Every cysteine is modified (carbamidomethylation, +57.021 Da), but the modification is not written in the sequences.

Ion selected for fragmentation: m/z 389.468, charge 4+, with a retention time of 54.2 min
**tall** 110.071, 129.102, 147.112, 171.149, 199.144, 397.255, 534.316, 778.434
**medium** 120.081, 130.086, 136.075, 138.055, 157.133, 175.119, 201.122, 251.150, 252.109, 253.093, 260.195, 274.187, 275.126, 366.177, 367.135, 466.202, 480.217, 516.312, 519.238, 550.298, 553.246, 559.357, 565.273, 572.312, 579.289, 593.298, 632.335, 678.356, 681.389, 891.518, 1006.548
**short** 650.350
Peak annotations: 171.149 [a2]; 110.071 [imm(H)]; 778.434 [y6]; 147.112 [y1]; 199.144 [b2]; 129.102 [y1-18]; 534.316 [y4]; 397.255 [y3]; 130.086 [y1-17]; 120.081 [imm(F)]; 466.202 [int. VNHD]; 367.135 [int. NHD]; 681.389 [y5]; 260.195 [y2]; 480.217 [int. NHDI]; 252.109 [int. NH]; 253.093 [int. HD]; 251.150 [int. HI]; 275.126 [int. HH]; 891.518 [y7]; 1006.548 [y8]; 572.312 [y9^2+]; 366.177 [int. HDI]
Rank 1: VVVNHDIPFHHIK (0.99)
Modified residues: none
Monoisotopic mass: 1553.8467 Da
Matched intensity: 77%
Cleavages seen: 10 of 12
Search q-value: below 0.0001
Precursor neutral mass: 1553.843 Da

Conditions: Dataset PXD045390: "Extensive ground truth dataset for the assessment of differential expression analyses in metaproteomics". A ground-truth metaproteomics dataset built to benchmark statistical methods for differential protein abundance. Six microbes were grown in biological quadruplicate under one or two conditions (temperature, light, medium, or closely related strains) and their peptides were mixed at defined ratios into three background matrices (mouse feces, sterile corn root, gnotobiotic mouse feces), giving 13 mixes of different complexity in quadruplicate; pure cultures were also measured. Proteins were proteolysed with trypsin. Instrument = Orbitrap Exploris 480; fragmentation = HCD.